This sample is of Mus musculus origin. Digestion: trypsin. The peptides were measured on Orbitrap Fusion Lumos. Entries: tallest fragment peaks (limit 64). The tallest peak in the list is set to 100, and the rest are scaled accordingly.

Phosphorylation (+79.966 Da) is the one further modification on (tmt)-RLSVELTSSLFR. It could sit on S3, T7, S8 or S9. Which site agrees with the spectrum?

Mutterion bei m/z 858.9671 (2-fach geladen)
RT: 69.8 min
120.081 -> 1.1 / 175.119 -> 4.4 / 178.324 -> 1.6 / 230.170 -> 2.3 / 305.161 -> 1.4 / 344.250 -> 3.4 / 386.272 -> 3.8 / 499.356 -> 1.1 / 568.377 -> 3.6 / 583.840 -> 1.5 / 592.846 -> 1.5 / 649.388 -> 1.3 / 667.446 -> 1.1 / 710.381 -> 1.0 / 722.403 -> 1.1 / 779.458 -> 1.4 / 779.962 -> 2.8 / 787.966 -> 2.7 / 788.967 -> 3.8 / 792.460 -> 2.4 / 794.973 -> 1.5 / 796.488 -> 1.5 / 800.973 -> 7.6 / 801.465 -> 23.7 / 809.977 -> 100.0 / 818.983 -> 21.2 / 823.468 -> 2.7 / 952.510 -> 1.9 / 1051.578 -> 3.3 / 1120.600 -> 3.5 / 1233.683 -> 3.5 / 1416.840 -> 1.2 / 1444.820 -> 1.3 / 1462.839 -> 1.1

S3 accounts for y7 at 823.468, y8 at 952.510 and y9 at 1051.578, which T7 cannot do. Looking at y7 at 823.468, y8 at 952.510 and y9 at 1051.578, the match is with S3, not with S8. The fragment evidence, y7 at 823.468, y8 at 952.510 and y9 at 1051.578, agrees with S3 but not with S9. The site is S3, and the peptide is written (tmt)-RLS(ph)VELTSSLFR.

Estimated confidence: firm
Fragment annotation: {"120.081": "imm. F", "175.119": "y1", "230.170": "intact tag", "305.161": "y2-NH3", "386.272": "b1", "499.356": "b2", "568.377": "b3-H3PO4", "592.846": "b9-H3PO4 2+", "649.388": "b10-H3PO4 2+", "667.446": "b4-H3PO4", "710.381": "y6", "796.488": "b5-H3PO4", "809.977": "prec-H3PO4 2+", "823.468": "y7", "952.510": "y8", "1051.578": "y9", "1120.600": "y10-H3PO4", "1233.683": "y11-H3PO4"}